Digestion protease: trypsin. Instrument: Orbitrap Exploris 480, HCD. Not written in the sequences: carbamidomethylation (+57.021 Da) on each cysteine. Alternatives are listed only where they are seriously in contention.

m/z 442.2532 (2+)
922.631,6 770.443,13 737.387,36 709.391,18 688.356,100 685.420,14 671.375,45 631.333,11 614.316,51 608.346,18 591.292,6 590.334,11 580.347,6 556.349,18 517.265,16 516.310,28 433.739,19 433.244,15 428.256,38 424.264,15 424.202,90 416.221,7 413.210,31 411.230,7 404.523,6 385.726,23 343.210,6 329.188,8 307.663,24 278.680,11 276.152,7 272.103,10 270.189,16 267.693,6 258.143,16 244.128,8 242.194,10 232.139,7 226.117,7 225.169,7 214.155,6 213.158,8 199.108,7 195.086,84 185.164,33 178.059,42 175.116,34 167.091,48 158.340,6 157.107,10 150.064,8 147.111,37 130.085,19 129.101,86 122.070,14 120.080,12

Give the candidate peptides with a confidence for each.
RIPGPSEK [98%]

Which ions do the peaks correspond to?
129.10 y1-H2O
614.32 y6
147.11 y1
737.39 b7
307.66 y6 2+
130.09 y1-NH3
433.74 parent-NH3 2+
709.39 y7-H2O
608.35 b6
270.19 b2
258.14 y2-H2O
517.27 y5
433.24 parent-H2O 2+
424.26 b4
590.33 b6-H2O
242.19 a2
276.15 y2
580.35 a6

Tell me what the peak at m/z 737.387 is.
The peak at m/z 737.387 is the ion b7, which here means the first 7 residues (RIPGPSE), charge 1+.

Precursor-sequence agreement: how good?
Since the calculated m/z is 442.2534, the error works out to -0.5 ppm.

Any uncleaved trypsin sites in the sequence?
Missed sites: 1, after R1.

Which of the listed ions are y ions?
y1, y2, y5 and y6.